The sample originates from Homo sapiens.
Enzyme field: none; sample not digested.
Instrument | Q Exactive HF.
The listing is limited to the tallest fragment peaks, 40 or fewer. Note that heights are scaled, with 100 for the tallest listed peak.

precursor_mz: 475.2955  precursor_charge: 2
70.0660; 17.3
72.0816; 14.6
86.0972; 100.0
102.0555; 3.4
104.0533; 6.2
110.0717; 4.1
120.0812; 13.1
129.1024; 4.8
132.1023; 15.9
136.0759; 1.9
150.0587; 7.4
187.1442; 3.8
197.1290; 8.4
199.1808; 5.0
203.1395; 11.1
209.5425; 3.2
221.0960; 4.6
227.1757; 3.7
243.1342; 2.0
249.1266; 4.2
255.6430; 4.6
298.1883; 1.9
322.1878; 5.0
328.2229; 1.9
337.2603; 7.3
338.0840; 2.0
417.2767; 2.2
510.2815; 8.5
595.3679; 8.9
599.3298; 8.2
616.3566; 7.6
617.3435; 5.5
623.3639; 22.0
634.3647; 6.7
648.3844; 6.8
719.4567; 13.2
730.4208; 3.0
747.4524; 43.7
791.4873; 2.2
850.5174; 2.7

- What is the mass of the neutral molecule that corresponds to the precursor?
  Take the m/z, subtract 1.00728, multiply what remains by 2, and you get 948.576 Da.

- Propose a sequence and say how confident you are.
  VPRPPSLLA (95%)

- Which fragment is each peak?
  - 203.14: y2+
- 850.52: y8+
- 197.13: b2+
- 634.36: b6+
- 747.45: b7+
- 616.36: b6-H2O+
- 617.34: b6-NH3+
- 730.42: b7-NH3+
- 719.46: a7+
- 199.18: LL-CO internal
- 227.18: LL internal
- 648.38: PRPPSL internal
- 70.07: imm P
- 72.08: imm V
- 86.10: imm L/I

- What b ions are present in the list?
  b2, b6 and b7.

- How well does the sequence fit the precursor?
  With a calculated m/z of 475.2951, the error comes to +0.8 ppm.

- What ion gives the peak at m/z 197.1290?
  m/z 197.1290, ion b2+, the first 2 residues (VP), charge 1+.